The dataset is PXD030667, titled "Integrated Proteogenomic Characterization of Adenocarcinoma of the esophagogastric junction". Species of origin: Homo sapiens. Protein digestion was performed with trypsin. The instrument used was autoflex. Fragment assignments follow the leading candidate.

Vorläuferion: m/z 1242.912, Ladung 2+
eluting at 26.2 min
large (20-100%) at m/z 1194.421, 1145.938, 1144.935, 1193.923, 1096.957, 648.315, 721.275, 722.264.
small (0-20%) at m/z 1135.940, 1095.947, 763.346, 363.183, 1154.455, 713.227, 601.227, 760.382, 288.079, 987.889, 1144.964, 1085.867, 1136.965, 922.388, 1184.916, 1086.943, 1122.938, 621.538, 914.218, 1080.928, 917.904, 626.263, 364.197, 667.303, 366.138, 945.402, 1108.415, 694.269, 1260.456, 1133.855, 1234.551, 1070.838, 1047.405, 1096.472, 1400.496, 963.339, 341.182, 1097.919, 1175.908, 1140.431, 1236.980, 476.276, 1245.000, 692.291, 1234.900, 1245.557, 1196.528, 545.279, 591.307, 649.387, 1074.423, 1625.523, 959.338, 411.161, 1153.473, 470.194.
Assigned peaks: y3 +TDK at 363.183; y4 +I at 476.276; y5 +D at 591.307; y6 +G at 648.315; y7 +D at 763.346; y18++ at 1133.855; b6 at 721.275; precursor-H3PO4++ at 1193.923; precursor-H3PO4++ isotope at 1194.421
Rank 1: FAEDEEKS[Phospho]ENS[Phospho]S[Phospho]EDGDITDK
Chance of being right: 0.80
Other possibilities: something else, probability 0.20